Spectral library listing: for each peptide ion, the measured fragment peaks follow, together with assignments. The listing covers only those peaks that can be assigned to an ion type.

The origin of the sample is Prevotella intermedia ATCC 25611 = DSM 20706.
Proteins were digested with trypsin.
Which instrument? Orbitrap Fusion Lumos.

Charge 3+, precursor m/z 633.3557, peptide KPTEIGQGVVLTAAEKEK
129.1019 247 y1-H2O
130.0858 27 y1-NH3
147.1125 58 y1
173.0917 28 internal TA
185.1645 63 internal VL-CO
186.0868 33 internal GQ
187.1438 30 internal LT-CO
213.1595 40 internal VL
215.1388 52 internal LT
226.1548 56 b2
244.1290 23 internal TAA
258.1446 45 y2-H2O
276.1552 37 y2
328.1502 31 internal PTE
338.1864 27 y6^2+
373.1717 41 internal TAAE
377.7075 36 b7^2+
388.7107 111 y7^2+
397.2130 29 b8-H2O^2+
397.7070 33 b8-NH3^2+
404.2502 130 y3
406.2188 120 b8^2+
436.2482 26 y8-H2O^2+
441.2357 34 internal PTEI
445.2531 125 y8^2+
446.7489 26 b9-H2O^2+
447.2432 33 b9-NH3^2+
455.7532 89 b9^2+
485.7816 41 y9-H2O^2+
494.7872 98 y9^2+
505.2872 42 b10^2+
515.2816 22 y4-H2O
533.2928 96 y4
569.3296 80 b5
603.3481 22 b12-H2O^2+
604.3300 294 y5
612.3533 28 b12^2+
626.3511 54 b6
627.3546 70 precursor-H2O^3+
665.3733 22 y13^2+
675.3669 453 y6
754.4088 118 b7
758.4017 22 y7-H2O
776.4142 999 y7
793.4207 35 b8-H2O
794.4112 50 b8-NH3
803.4401 24 b16-NH3^2+
811.4305 685 b8
836.9584 39 y16^2+
871.4882 63 y8-H2O
876.4786 35 b17^2+
876.9805 43 y17-NH3^2+
885.4856 99 y17^2+
889.4984 743 y8
892.4901 53 b9-H2O
893.4760 74 b9-NH3
910.4984 765 b9
970.5555 46 y9-H2O
981.5685 25 a10
988.5667 458 y9
991.5606 39 b10-H2O
992.5428 45 b10-NH3
1009.5666 494 b10
1122.6505 70 b11
1144.6545 58 y11
1329.7394 29 y13
Confidence: 0.99

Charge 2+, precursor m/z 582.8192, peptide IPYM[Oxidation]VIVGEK
84.0805 29 immonium K-NH3
86.0960 152 immonium L/I
102.0546 21 immonium E
129.1018 95 y1-H2O
130.0858 51 y1-NH3
136.0752 157 immonium Y
147.1124 124 y1
183.1488 96 a2
185.1641 26 internal VI-CO
211.1437 69 b2
213.1598 17 internal VI
233.1282 201 internal PY-CO
247.1097 16 internal M[Oxidation]V
258.1447 18 y2-H2O
261.1233 93 internal PY
311.1065 19 internal YM[Oxidation]
333.1766 99 y3
356.1948 16 b3-H2O
360.1938 21 internal M[Oxidation]VI
408.1586 80 internal PYM[Oxidation]
410.1728 22 internal YM[Oxidation]V
432.2447 118 y4
477.7524 50 y8^2+
494.2789 260 y9-CH4SO^2+
507.2264 64 internal PYM[Oxidation]V
517.2698 35 y9-H2O^2+
521.2426 22 b4
526.2779 999 y9^2+
545.3288 72 y5
550.8215 40 precursor-CH4SO^2+
592.3135 26 a5
620.3110 95 b5
644.3979 149 y6
719.3787 33 internal PYM[Oxidation]VIV
727.4348 141 y7-CH4SO
733.3942 30 b6
791.4324 185 y7
890.4976 168 y8-CH4SO
936.4883 18 y8-H2O
954.4952 299 y8
987.5483 100 y9-CH4SO
1051.5464 126 y9
Confidence: 0.99

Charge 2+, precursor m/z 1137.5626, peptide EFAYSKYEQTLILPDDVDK
120.0803 19 immonium F
129.1015 110 y1-H2O
130.0855 26 y1-NH3
136.0749 82 immonium Y
147.1120 51 y1
213.0861 25 internal PD
216.1335 75 internal SK
244.1290 21 y2-H2O
249.1225 84 a2
259.1071 29 b2-H2O
262.1389 139 y2
277.1175 111 b2
293.1123 19 internal YE
328.1131 150 internal PDD
328.2230 19 internal TLI
330.1443 77 b3-H2O
348.1545 194 b3
361.1865 19 internal YSK-H2O
361.2075 95 y3
379.1965 46 internal YSK
421.1721 17 internal YEQ
427.1819 74 internal PDDV
441.1964 36 internal LPDD
441.3071 17 internal TLIL
476.2344 159 y4
483.2220 27 a4
493.2068 28 b4-H2O
511.2188 36 b4
542.2084 178 internal PDDVD
580.2379 38 b5-H2O
591.2623 61 y5
598.2513 19 b5
615.2758 23 b10-H2O^2+
670.3043 66 y6-H2O
672.3165 21 b11-NH3^2+
688.3142 999 y6
726.3470 37 b6
783.3884 36 y7-H2O
801.3982 468 y7
838.9354 21 y14^2+
839.4362 35 y14^2+ isotope
871.3974 92 b7-H2O
889.4080 81 b7
914.4817 144 y8
999.5153 21 y17^2+
1000.4402 24 b8-H2O
1018.4526 45 b8
1027.5654 79 y9
1128.6036 85 y10
1129.0562 41 precursor-NH3^2+
1146.5057 26 b9
1229.5466 19 b10-H2O
1230.5393 20 b10-NH3
1238.6567 20 y11-H2O
1239.6494 39 y11-NH3
1240.6519 42 y11-NH3 isotope
1247.5587 33 b10
1256.6737 42 y11
1342.6329 31 b11-H2O
1360.6400 55 b11
1367.7014 26 y12-H2O
1385.7147 93 y12
1455.7217 38 b12-H2O
1473.7242 55 b12
1548.7749 98 y13
1568.8076 25 b13-H2O
1569.7979 32 b13-H2O isotope
1586.8021 36 b13
1676.8741 30 y14
1763.9010 42 y15
Confidence: 0.99

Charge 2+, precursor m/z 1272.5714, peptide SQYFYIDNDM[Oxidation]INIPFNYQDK
120.0805 15 immonium F
129.1018 12 y1-H2O
136.0754 55 immonium Y
147.1124 11 y1
199.0709 12 b2-NH3
216.0975 267 b2
217.1331 10 internal PF-CO
245.1283 22 internal PF
249.1595 19 internal YI-CO
250.1181 11 internal NY-CO
262.1393 46 y2
277.1543 14 internal YI
278.1133 14 internal NY
283.1437 73 internal YF-CO
292.1288 21 internal QY
311.1387 101 internal YF
359.1709 80 internal PFN
361.1507 26 b3-H2O
362.1344 11 b3-NH3
372.1872 40 y3-H2O
373.1714 47 y3-NH3
375.1689 13 internal M[Oxidation]IN
377.1124 14 internal NDM[Oxidation]
379.1608 224 b3
390.1978 59 y3
406.1718 13 internal NYQ
407.1562 11 internal YQD
458.1884 10 internal IDND
474.2015 49 internal YFY
490.1965 16 internal NDM[Oxidation]I
492.1387 30 internal DNDM[Oxidation]
498.2344 35 a4
508.2184 31 b4-H2O
509.2050 14 b4-NH3
521.1981 12 internal NYQD
522.2339 54 internal PFNY
526.2289 75 b4
553.2609 102 y4
650.2875 74 internal PFNYQ
661.2960 24 a5
667.3038 121 y5
671.2820 23 b5-H2O
689.2918 48 b5
765.3185 111 internal PFNYQD
802.3748 13 b6
814.3685 43 y6
893.4129 43 y7-H2O
894.3997 100 y7-NH3
911.4235 999 y7
1007.4818 14 y8-NH3
1024.5068 76 y8
1121.5193 13 y9-NH3
1138.5486 78 y9
1251.6321 27 y10
1334.6732 17 y11-CH4SO
1398.6685 12 y11
1449.6920 12 y12-CH4SO
1678.7595 23 y14-CH4SO
1742.7587 24 y14
1791.8451 13 y15-CH4SO
Confidence: 0.99

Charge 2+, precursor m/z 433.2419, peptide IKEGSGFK
84.0802 175 immonium K-NH3
86.0959 467 immonium L/I
120.0804 44 immonium F
129.1017 999 y1-H2O
130.0857 79 y1-NH3
147.1123 138 y1
242.1859 22 b2
294.1803 48 y2
351.2027 35 y3
368.1870 95 y7-NH3^2+
376.7000 264 y7^2+
438.2343 35 y4
495.2553 135 y5
606.2874 179 y6-H2O
624.2981 588 y6
752.3927 276 y7
Confidence: 0.99

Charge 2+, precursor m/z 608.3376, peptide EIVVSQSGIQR
86.0960 59 immonium L/I
101.0708 12 immonium Q
171.1488 121 internal VV-CO
175.1185 88 y1
187.1072 35 internal VS
199.1438 83 internal VV
213.1592 24 internal IV
215.1387 641 a2
216.0982 25 internal SQ
225.1228 66 b2-H2O
243.1336 525 b2
286.1508 19 y2-NH3
303.1769 31 y2
324.1914 201 b3-H2O
335.6835 22 y6-H2O^2+
342.2018 241 b3
379.2000 23 y7-H2O^2+
423.2599 28 b4-H2O
437.7422 22 y8^2+
473.2829 107 y4
510.2909 21 b5-H2O
560.3145 236 y5
671.3495 53 y6-NH3
688.3730 194 y6
757.3946 54 y7-H2O
758.3791 51 y7-NH3
775.4039 999 y7
856.4603 39 y8-H2O
857.4504 40 y8-NH3
874.4722 749 y8
973.5400 447 y9
Confidence: 0.99